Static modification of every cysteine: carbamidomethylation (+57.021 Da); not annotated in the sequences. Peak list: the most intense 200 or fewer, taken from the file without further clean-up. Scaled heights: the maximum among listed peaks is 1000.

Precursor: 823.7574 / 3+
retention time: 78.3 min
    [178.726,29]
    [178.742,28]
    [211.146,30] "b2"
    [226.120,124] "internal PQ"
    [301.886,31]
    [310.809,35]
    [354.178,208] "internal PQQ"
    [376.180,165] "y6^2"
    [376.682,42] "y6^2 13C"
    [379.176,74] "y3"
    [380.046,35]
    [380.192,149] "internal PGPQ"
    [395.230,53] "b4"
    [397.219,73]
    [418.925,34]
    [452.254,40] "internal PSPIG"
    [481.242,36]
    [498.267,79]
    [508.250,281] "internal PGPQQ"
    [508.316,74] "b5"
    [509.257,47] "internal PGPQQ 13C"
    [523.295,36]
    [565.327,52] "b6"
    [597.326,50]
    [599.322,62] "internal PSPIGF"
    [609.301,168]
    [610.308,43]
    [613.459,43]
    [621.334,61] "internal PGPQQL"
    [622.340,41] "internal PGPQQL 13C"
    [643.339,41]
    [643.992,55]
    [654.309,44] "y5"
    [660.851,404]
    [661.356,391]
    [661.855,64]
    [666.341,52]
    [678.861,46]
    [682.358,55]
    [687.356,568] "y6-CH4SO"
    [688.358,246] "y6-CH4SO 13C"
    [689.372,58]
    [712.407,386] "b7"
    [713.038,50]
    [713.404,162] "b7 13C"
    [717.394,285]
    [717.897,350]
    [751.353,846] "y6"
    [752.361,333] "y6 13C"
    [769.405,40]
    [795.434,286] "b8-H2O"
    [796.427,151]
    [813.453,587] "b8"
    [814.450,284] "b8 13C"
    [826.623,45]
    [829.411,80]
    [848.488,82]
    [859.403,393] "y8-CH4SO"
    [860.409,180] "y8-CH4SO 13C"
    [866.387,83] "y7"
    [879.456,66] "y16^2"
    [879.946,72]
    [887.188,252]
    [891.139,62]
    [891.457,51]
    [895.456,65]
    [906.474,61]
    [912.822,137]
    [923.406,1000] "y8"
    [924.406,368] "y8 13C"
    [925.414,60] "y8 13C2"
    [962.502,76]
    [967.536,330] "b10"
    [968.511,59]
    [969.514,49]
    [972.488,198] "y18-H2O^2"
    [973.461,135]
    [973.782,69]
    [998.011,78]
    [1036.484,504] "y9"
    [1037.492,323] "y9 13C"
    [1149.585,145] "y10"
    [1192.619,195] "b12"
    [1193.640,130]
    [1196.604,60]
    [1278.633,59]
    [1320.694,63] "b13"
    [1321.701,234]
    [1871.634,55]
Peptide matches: {"IPSPIGFTPGPQQLLGDPFQGM(+15.99)R": 0.98}
Molecular formula: C112H173N29O32S | Mass error: -0.7 ppm | Share of listed intensity explained: 66% | Cleavages seen: 15 of 22 | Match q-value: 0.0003 | Protein match: Eukaryotic translation initiation factor 4E transporter (EIF4ENIF1, Q9NRA8) | Position in protein: 585-607 | Protein's organism: Homo sapiens | Measured neutral mass: 2468.250 Da

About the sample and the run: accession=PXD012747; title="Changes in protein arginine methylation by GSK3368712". The sample was prepared from Homo sapiens. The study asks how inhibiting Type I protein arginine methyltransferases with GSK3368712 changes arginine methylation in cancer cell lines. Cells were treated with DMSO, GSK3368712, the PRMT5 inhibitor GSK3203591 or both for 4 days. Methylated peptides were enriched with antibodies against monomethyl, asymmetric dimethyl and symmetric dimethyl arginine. The proteins underwent trypsin digestion. Fragment ions were generated by HCD.